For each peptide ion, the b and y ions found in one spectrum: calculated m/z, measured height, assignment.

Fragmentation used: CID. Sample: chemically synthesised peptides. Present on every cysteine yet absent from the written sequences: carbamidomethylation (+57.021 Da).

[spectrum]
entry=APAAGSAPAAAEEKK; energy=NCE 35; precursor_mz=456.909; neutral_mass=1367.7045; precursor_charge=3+
m/z | RelativeIntensity | Annotation
----- | ----- | -----
169.0972 | 59 | b2
240.1343 | 59 | b3
275.2078 | 47 | y2
311.1714 | 47 | b4
338.1872 | 12 | y6²⁺
422.2322 | 71 | y8²⁺
501.2667 | 35 | y10²⁺
526.2620 | 24 | b7
529.7775 | 294 | y11²⁺
533.2930 | 12 | y4
565.2960 | 235 | y12²⁺
600.8146 | 999 | y13²⁺
604.3301 | 35 | y5
649.3409 | 82 | y14²⁺
675.3672 | 24 | y6
694.3519 | 24 | b9
765.3890 | 12 | b10
843.4570 | 35 | y8

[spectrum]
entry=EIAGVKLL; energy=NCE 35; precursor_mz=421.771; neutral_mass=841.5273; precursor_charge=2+
m/z | RelativeIntensity | Annotation
----- | ----- | -----
132.1019 | 100 | y1
243.1339 | 90 | b2
245.1860 | 30 | y2
299.6816 | 10 | b6²⁺
300.7076 | 80 | y6²⁺
314.1711 | 20 | b3
356.2236 | 150 | b7²⁺
357.2496 | 10 | y7²⁺
371.1925 | 20 | b4
373.2809 | 999 | y3
470.2609 | 40 | b5
472.3493 | 30 | y4
529.3708 | 70 | y5
598.3559 | 20 | b6
600.4079 | 200 | y6
711.4399 | 110 | b7

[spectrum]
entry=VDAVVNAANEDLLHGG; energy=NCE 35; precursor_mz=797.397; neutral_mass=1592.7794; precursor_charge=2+
m/z | RelativeIntensity | Annotation
----- | ----- | -----
270.1197 | 60 | y3
286.1397 | 130 | b3
383.2037 | 30 | y4
385.2082 | 300 | b4
463.2223 | 20 | y9²⁺
484.2766 | 180 | b5
496.2878 | 60 | y5
498.7409 | 20 | y10²⁺
555.7623 | 120 | y11²⁺
598.3195 | 60 | b6
605.2966 | 50 | y12²⁺
611.3148 | 110 | y6
654.8307 | 60 | y13²⁺
669.3566 | 120 | b7
690.3493 | 40 | y14²⁺
731.3702 | 200 | b14²⁺
740.3937 | 230 | b8
747.8628 | 100 | y15²⁺
759.8810 | 769 | b15²⁺
854.4366 | 400 | b9
925.4374 | 250 | y9
983.4792 | 50 | b10
996.4745 | 130 | y10
1098.5062 | 80 | b11
1110.5175 | 999 | y11
1209.5858 | 569 | y12
1211.5902 | 120 | b12
1308.6543 | 40 | y13
1324.6743 | 40 | b13
1379.6914 | 10 | y14

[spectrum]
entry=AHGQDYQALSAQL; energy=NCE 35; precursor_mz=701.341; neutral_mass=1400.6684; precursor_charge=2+
m/z | RelativeIntensity | Annotation
----- | ----- | -----
260.1605 | 130 | y2
331.1976 | 50 | y3
394.1833 | 10 | b4
400.6697 | 100 | b7²⁺
418.2296 | 210 | y4
436.1883 | 40 | b8²⁺
492.7303 | 70 | b9²⁺
509.2103 | 60 | b5
531.3137 | 100 | y5
536.2463 | 150 | b10²⁺
571.7649 | 120 | b11²⁺
602.3508 | 170 | y6
635.7942 | 480 | b12²⁺
665.8229 | 80 | y12²⁺
672.2736 | 130 | b6
730.4094 | 70 | y7
800.3322 | 190 | b7
871.3693 | 220 | b8
893.4727 | 40 | y8
984.4534 | 999 | b9
1071.4854 | 280 | b10
1142.5225 | 320 | b11

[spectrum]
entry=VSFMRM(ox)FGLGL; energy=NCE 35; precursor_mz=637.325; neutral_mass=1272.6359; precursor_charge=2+
m/z | RelativeIntensity | Annotation
----- | ----- | -----
189.1234 | 67 | y2
302.2074 | 50 | y3
311.1625 | 17 | b5²⁺
334.1761 | 67 | b3
359.2289 | 100 | y4
405.2206 | 67 | y7²⁺
458.2144 | 33 | b7²⁺
465.2166 | 83 | b4
470.7408 | 50 | y8²⁺
486.7251 | 100 | b8²⁺
506.2973 | 533 | y5
543.2672 | 949 | b9²⁺
544.2750 | 766 | y9²⁺
571.7779 | 999 | b10²⁺
587.7910 | 400 | y10²⁺
653.3327 | 50 | y6
768.3531 | 150 | b6
809.4338 | 250 | y7
915.4216 | 416 | b7
940.4743 | 133 | y8
972.4430 | 250 | b8
1085.5271 | 533 | b9
1087.5427 | 100 | y9
1142.5486 | 67 | b10
1174.5747 | 17 | y10

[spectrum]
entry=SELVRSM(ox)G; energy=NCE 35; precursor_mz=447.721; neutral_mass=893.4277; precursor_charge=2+
m/z | RelativeIntensity | Annotation
----- | ----- | -----
217.0819 | 589 | b2
223.0747 | 10 | y2
310.1067 | 100 | y3
330.1660 | 300 | b3
339.6838 | 220 | y6²⁺
404.2051 | 20 | y7²⁺
410.2051 | 300 | b7²⁺
429.2344 | 260 | b4
466.2079 | 380 | y4
565.2762 | 509 | y5
585.3355 | 140 | b5
672.3675 | 30 | b6
678.3604 | 999 | y6

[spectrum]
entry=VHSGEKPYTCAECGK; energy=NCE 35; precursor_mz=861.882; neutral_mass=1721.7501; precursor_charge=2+
m/z | RelativeIntensity | Annotation
----- | ----- | -----
324.1666 | 50 | b3
364.1649 | 100 | y3
493.2075 | 50 | y4
510.2307 | 180 | b5
564.2446 | 50 | y5
607.2706 | 20 | y10²⁺
638.3256 | 210 | b6
671.7919 | 10 | y11²⁺
680.3035 | 30 | b12²⁺
700.3027 | 20 | y12²⁺
724.2753 | 90 | y6
735.3784 | 20 | b7
743.8187 | 529 | y13²⁺
760.3188 | 50 | b13²⁺
788.8296 | 60 | b14²⁺
812.3481 | 280 | y14²⁺
825.3229 | 110 | y7
898.4418 | 50 | b8
988.3863 | 40 | y8
999.4894 | 50 | b9
1085.4391 | 999 | y9
1159.5200 | 40 | b10
1213.5341 | 190 | y10
1230.5571 | 60 | b11
1342.5767 | 40 | y11
1359.5997 | 160 | b12
1399.5980 | 140 | y12
1486.6301 | 280 | y13
1519.6304 | 20 | b13

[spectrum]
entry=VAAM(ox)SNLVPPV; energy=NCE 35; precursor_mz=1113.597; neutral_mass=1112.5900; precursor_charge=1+
m/z | RelativeIntensity | Annotation
----- | ----- | -----
638.3872 | 20 | y6
703.3444 | 120 | b7
802.4128 | 999 | b8
899.4655 | 20 | b9
996.5182 | 40 | b10
1014.5289 | 10 | y10

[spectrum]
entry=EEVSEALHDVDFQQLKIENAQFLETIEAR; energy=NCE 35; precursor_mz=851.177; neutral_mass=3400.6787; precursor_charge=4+
m/z | RelativeIntensity | Annotation
----- | ----- | -----
246.1561 | 50 | y2
358.1609 | 20 | b3
375.1987 | 230 | y3
416.2322 | 50 | y7²⁺
488.2827 | 250 | y4
489.7664 | 130 | y8²⁺
553.7957 | 70 | y9²⁺
554.6334 | 20 | y14³⁺
574.2355 | 20 | b5
589.3304 | 669 | y5
592.3281 | 10 | y15³⁺
612.7726 | 30 | b11²⁺
623.6390 | 10 | b16³⁺
635.0143 | 20 | y16³⁺
645.2726 | 20 | b6
646.3357 | 20 | y11²⁺
677.7005 | 30 | y17³⁺
686.3068 | 80 | b12²⁺
704.3479 | 30 | b18³⁺
710.8570 | 20 | y12²⁺
718.3730 | 999 | y6
726.7233 | 10 | y18³⁺
742.3622 | 130 | b19³⁺
750.3361 | 100 | b13²⁺
758.3567 | 50 | b7
765.0656 | 20 | y19³⁺
766.0413 | 390 | b20³⁺
767.3990 | 40 | y13²⁺
798.0884 | 70 | y20³⁺
808.7274 | 470 | b21³⁺
814.3654 | 280 | b14²⁺
831.4570 | 689 | y7
836.4307 | 60 | y21³⁺
857.7502 | 370 | b22³⁺
870.9074 | 100 | b15²⁺
882.1171 | 30 | y22³⁺
887.9885 | 40 | y15²⁺
895.4156 | 210 | b8
919.8117 | 30 | y23³⁺
934.9549 | 130 | b16²⁺
938.4591 | 410 | b24³⁺
943.4908 | 60 | y24³⁺
952.0178 | 30 | y16²⁺
972.1417 | 270 | b25³⁺
978.5255 | 480 | y8
986.5049 | 40 | y25³⁺
991.4969 | 180 | b17²⁺
1009.8364 | 150 | b26³⁺
1010.4425 | 180 | b9
1016.0471 | 90 | y17²⁺
1048.5385 | 130 | y27³⁺
1056.0182 | 400 | b18²⁺
1076.5297 | 160 | b28³⁺
1089.5813 | 50 | y18²⁺
1091.5526 | 90 | y28³⁺
1106.5841 | 120 | y9
1109.5110 | 40 | b10
1113.0397 | 260 | b19²⁺
1147.0947 | 10 | y19²⁺
1148.5582 | 310 | b20²⁺
1177.6212 | 40 | y10
1196.6290 | 10 | y20²⁺
1212.5875 | 929 | b21²⁺
1224.5378 | 60 | b11
1286.1217 | 569 | b22²⁺
1342.6637 | 70 | b23²⁺
1371.6063 | 30 | b12
1407.1851 | 20 | b24²⁺
1457.7089 | 20 | b25²⁺
1499.6649 | 30 | b13
1627.7235 | 10 | b14
1740.8075 | 20 | b15